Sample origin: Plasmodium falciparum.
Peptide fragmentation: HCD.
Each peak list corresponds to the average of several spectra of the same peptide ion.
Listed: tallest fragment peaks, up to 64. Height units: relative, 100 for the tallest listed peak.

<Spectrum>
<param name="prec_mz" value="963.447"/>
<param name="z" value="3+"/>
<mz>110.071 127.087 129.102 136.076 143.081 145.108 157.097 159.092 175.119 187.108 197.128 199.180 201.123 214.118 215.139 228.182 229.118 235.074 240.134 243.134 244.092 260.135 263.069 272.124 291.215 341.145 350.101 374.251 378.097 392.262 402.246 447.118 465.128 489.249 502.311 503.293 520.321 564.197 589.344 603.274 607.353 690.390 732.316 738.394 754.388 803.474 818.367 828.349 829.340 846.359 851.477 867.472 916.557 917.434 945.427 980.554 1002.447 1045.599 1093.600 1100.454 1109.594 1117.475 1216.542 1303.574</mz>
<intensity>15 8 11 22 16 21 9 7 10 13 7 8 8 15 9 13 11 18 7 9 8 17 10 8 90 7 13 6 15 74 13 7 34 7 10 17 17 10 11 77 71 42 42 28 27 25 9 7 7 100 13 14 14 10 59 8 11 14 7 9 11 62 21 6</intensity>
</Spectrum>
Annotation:
m/z 291.22: y1 +K(+144.10)
m/z 392.26: y2 +T
m/z 520.32: y3 +Q
m/z 607.35: y4 +S
m/z 754.39: y5 +M(+15.99)
m/z 867.47: y6 +I
m/z 980.55: y7 +L
m/z 1109.59: y8 +E
m/z 260.14: b1 +(+144.10)-D
m/z 603.27: b4 +LDD
m/z 732.32: b5 +E
m/z 846.36: b6 +N
m/z 945.43: b7 +V
m/z 1002.45: b8 +G
m/z 1117.48: b9 +D
m/z 1216.54: b10 +V
m/z 1303.57: b11 +S
m/z 374.25: y2-H2O
m/z 502.31: y3-H2O
m/z 503.29: y3-NH3
m/z 589.34: y4-H2O
m/z 690.39: y5-CH4SO
m/z 803.47: y6-CH4SO
m/z 916.56: y7-CH4SO
m/z 1045.60: y8-CH4SO
m/z 828.35: b6-H2O
m/z 829.34: b6-NH3
m/z 1100.45: b9-NH3
m/z 818.37: a6
m/z 917.43: a7
m/z 129.10: internal-VG-CO
m/z 157.10: internal-VG
m/z 187.11: internal-VS
m/z 201.12: internal-LD-CO
m/z 214.12: internal-NV
m/z 215.14: internal-EL-CO
m/z 229.12: internal-LD
m/z 235.07: internal-SM(+15.99)
m/z 243.13: internal-EL
m/z 244.09: internal-EN
m/z 263.07: internal-M(+15.99)D
m/z 272.12: internal-VGD
m/z 350.10: internal-SM(+15.99)D
m/z 378.10: internal-M(+15.99)DD
m/z 465.13: internal-SM(+15.99)DD
m/z 145.11: whole tag
Interpretation: (+144.10)-DLDDENVGDVSM(+15.99)DDVELIM(+15.99)SQTK(+144.10)
P(correct): 0.99
Molecular formula: C112[13C]6H194N28[15N]2O49S2
Monoisotopic mass: 2887.3194 Da
Bonds covered: 17 of 22